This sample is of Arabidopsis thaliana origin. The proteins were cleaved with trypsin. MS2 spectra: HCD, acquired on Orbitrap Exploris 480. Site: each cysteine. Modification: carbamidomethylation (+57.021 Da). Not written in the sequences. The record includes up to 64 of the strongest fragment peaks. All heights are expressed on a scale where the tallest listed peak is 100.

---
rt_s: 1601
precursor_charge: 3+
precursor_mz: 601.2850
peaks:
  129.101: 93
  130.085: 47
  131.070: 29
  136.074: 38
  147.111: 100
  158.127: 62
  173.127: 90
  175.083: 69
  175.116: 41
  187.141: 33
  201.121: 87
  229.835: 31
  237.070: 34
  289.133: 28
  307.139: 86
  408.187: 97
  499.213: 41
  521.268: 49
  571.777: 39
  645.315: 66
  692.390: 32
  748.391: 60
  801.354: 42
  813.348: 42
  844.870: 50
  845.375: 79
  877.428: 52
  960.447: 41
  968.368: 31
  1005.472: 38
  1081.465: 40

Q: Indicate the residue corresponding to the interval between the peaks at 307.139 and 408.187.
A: They sit 101.048 apart, and that matches threonine (T) (residue mass 101.048).

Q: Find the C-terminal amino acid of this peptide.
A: Residue: lysine (K).

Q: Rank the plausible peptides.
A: LSNEESHQEGGILTCK
Estimated probability: 0.99

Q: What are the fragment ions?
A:
ion	m/z
y1-H2O	129.101
y1-NH3	130.085
y1	147.111
a2	173.127
b2	201.121
y2	307.139
y3	408.187
y4	521.268
y10++	571.777
y7	748.391
y14++	801.354
y15++	844.870
y15++ isotope	845.375
y8	877.428

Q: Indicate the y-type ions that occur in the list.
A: y1, y2, y3, y4, y7, y8, y10, y14 and y15.

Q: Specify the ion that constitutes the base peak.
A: The peak at m/z 147.111 comes from y1, that is, the last residue (K), charge 1+.

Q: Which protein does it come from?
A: Tetratricopeptide repeat (TPR)-containing protein (C24_LOCUS26457, A0A5S9YHS6), residues 56 to 71 (shared; other genes: 4).